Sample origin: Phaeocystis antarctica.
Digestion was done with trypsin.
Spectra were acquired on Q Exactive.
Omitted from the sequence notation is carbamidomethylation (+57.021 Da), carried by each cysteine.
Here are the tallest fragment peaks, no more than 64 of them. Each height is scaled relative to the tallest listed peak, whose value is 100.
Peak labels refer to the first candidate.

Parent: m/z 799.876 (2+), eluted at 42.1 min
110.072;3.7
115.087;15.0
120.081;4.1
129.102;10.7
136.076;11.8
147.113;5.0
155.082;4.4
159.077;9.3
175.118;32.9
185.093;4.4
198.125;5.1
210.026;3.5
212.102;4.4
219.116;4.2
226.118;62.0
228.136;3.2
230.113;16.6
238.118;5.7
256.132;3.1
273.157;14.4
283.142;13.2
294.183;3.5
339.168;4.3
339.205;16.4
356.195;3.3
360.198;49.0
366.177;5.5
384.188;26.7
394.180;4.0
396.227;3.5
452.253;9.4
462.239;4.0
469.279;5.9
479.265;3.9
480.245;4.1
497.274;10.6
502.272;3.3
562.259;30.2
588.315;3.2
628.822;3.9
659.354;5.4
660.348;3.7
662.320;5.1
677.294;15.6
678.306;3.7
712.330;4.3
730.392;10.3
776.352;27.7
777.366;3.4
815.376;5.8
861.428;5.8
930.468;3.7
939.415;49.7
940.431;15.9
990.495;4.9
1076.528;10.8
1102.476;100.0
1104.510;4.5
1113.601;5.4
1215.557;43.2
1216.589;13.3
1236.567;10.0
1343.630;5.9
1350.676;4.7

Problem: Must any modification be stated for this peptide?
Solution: No, nothing to report.

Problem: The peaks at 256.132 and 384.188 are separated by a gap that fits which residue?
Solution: The step is 128.056; glutamine (Q) has residue mass 128.059 and matches it.

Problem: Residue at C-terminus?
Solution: Residue: arginine (R).

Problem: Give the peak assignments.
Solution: 175.118 -> y1, 360.198 -> y3, 562.259 -> y5, 677.294 -> y6, 776.352 -> y7, 939.415 -> y8, 1102.476 -> y9, 1215.557 -> y10, 1343.630 -> y11, 159.077 -> b2, 256.132 -> b3, 384.188 -> b4, 497.274 -> b5, 660.348 -> b6, 712.330 -> y12-NH3++, 238.118 -> b3-H2O, 366.177 -> b4-H2O, 479.265 -> b5-H2O, 480.245 -> b5-NH3, 228.136 -> a3, 356.195 -> a4, 469.279 -> a5, 155.082 -> GP internal, 198.125 -> PQ-CO internal, 226.118 -> PQ internal, 283.142 -> GPQ internal, 339.205 -> PQI internal, 396.227 -> GPQI internal, 136.076 -> imm. Y

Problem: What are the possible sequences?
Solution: TGPQIYYVDSDGQR
Probability: 99%
Lower-ranked matches: none

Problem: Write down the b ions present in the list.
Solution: b2, b3, b4, b5 and b6.